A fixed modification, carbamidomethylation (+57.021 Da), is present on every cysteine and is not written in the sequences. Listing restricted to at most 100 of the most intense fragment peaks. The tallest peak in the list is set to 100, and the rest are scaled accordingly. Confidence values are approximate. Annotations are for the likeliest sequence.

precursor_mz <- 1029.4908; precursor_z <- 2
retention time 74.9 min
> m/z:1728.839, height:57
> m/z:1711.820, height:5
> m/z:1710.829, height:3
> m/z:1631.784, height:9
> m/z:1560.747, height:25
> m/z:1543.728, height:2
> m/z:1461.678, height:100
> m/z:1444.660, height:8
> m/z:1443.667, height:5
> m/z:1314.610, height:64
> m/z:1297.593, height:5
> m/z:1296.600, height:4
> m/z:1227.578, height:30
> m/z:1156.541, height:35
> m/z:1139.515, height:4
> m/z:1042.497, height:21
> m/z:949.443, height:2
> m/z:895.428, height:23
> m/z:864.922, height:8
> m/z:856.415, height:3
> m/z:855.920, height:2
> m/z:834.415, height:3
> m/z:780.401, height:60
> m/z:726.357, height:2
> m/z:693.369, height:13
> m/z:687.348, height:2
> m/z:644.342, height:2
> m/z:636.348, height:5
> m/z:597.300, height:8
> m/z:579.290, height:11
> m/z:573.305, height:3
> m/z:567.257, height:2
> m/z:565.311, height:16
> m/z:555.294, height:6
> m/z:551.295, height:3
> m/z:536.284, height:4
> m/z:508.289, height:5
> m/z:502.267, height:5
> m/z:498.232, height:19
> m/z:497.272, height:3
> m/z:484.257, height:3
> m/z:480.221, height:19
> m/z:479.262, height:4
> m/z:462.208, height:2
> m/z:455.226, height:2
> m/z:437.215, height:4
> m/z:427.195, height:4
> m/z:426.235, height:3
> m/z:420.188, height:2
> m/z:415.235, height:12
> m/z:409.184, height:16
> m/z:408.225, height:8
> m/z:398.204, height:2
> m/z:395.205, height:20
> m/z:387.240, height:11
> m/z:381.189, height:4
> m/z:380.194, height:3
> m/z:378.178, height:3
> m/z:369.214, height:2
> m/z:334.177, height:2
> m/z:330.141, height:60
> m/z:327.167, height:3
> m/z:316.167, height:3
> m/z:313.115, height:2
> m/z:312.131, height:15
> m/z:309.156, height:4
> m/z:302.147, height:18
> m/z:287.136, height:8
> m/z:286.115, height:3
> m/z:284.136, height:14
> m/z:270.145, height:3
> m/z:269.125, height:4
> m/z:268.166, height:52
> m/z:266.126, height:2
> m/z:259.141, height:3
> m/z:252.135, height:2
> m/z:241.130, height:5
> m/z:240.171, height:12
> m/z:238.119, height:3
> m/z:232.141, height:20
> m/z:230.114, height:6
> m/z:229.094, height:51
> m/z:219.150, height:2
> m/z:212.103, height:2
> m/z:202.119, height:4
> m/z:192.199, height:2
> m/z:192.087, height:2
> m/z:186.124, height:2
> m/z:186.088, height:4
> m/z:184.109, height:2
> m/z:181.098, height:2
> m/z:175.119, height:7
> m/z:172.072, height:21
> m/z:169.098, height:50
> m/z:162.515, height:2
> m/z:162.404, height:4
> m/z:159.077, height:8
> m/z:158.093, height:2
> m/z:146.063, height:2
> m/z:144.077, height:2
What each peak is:
| m/z | ion |
|---|---|
| 175.119 | y1 +R |
| 232.141 | y2 +G |
| 395.205 | y3 +Y |
| 508.289 | y4 +L |
| 565.311 | y5 +G |
| 636.348 | y6 +A |
| 693.369 | y7 +G |
| 780.401 | y8 +S |
| 895.428 | y9 +D |
| 1042.497 | y10 +F |
| 1156.541 | y11 +N |
| 1227.578 | y12 +A |
| 1314.610 | y13 +S |
| 1461.678 | y14 +F |
| 1560.747 | y15 +V |
| 1631.784 | y16 +A |
| 1728.839 | y17 +P |
| 864.922 | y17++ |
| 172.072 | b2 +(carb)-GA |
| 229.094 | b3 +G |
| 330.141 | b4 +T |
| 427.195 | b5 +P |
| 498.232 | b6 +A |
| 597.300 | b7 +V |
| 158.093 | y1-NH3 |
| 378.178 | y3-NH3 |
| 1139.515 | y11-NH3 |
| 1296.600 | y13-H2O |
| 1297.593 | y13-NH3 |
| 1443.667 | y14-H2O |
| 1444.660 | y14-NH3 |
| 1543.728 | y15-NH3 |
| 1710.829 | y17-H2O |
| 1711.820 | y17-NH3 |
| 855.920 | y17-H2O++ |
| 856.415 | y17-NH3++ |
| 312.131 | b4-H2O |
| 409.184 | b5-H2O |
| 480.221 | b6-H2O |
| 579.290 | b7-H2O |
| 726.357 | b8-H2O |
| 144.077 | a2 |
| 302.147 | a4 |
| 159.077 | internal-GT |
| 169.098 | internal-PA |
| 186.088 | internal-AN |
| 212.103 | internal-AGT-H2O |
| 230.114 | internal-AGT |
| 252.135 | internal-TPA-H2O |
| 268.166 | internal-PAV |
| 270.145 | internal-TPA |
| 316.167 | internal-VFS-H2O |
| 327.167 | internal-AGTP |
| 334.177 | internal-VFS |
| 369.214 | internal-TPAV |
| 415.235 | internal-PAVF |
| 420.188 | internal-FSAN |
| 502.267 | internal-PAVFS |
| 573.305 | internal-PAVFSA |
First choice: (carb)-GAGTPAVFSANFDSGAGLYGR (prob. 0.85)
Mods: carbamylation on the N-terminus; Calculated monoisotopic mass: 2056.9603 Da; Backbone bonds with an ion: 19 of 20; Taxon: Candidatus Nitrospira

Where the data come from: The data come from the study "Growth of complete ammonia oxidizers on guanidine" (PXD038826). Source species: Candidatus Nitrospira inopinata. Proteolytic enzyme: trypsin. Mass spectrometer Q Exactive HF, fragmentation HCD.